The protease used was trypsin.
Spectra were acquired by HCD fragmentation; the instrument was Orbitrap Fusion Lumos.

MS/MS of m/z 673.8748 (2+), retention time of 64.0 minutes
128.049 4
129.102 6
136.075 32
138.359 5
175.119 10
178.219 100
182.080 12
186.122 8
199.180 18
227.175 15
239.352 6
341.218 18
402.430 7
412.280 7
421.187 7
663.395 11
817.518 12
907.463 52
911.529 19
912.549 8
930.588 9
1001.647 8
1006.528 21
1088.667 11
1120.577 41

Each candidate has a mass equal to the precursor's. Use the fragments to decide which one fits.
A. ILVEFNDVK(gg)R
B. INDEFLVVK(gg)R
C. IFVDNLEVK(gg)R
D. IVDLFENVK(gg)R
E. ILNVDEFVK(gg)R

Option E, ILNVDEFVK(gg)R. Looking at matched b and y ions, we get 3 for A, 1 for B, 1 for C, 1 for D and 7 for E.

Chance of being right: 0.99
Labelled peaks: 907.46 y6, 1120.58 y8, 1006.53 y7, 341.22 b3, 199.18 a2, 227.18 b2, 663.40 y4, 175.12 y1